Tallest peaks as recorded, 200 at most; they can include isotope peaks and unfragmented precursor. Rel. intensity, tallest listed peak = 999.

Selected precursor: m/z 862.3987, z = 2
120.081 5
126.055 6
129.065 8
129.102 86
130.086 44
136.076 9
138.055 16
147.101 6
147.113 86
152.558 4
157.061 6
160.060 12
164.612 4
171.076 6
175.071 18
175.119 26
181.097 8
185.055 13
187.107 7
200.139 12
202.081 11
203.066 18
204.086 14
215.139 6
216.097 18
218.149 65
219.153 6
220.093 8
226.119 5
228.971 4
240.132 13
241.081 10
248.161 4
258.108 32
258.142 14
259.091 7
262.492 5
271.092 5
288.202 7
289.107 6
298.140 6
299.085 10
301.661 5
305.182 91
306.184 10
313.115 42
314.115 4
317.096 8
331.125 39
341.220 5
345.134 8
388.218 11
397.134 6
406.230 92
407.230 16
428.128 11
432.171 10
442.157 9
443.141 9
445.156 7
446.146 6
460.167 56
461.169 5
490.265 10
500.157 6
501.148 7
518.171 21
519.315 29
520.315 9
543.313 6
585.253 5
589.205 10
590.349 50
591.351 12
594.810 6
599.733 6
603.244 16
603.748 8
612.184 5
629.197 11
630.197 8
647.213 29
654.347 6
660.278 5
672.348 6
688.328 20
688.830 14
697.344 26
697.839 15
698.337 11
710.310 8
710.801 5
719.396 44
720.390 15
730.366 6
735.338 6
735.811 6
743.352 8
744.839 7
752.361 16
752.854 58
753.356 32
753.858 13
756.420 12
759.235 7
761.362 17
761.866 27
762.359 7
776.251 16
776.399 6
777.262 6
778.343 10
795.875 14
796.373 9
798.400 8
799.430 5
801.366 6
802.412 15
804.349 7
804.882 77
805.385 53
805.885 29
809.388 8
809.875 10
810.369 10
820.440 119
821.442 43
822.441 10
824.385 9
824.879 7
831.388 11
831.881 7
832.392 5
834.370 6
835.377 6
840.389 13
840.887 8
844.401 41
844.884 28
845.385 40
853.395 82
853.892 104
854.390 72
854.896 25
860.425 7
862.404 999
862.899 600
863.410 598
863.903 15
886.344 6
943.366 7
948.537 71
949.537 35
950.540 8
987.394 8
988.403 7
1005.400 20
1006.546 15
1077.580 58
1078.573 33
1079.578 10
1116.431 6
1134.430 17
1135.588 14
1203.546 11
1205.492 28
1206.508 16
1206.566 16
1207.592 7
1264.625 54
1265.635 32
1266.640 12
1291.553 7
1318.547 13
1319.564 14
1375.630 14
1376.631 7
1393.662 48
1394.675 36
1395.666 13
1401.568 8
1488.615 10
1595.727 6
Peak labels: -
What it could be: unknown
Observed mass: 1722.783 Da

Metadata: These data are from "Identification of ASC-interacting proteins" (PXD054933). The sample derives from Mus musculus. Sample conditions: material: bone marrow-derived macrophages; genotype: wild type; treatment: LPS plus ATP; dose: LPS 500 ng/mL, ATP 5 mM; extract: anti-ASC immunoprecipitation. Peptides were generated by digestion with trypsin. Acquired on Q Exactive HF with HCD.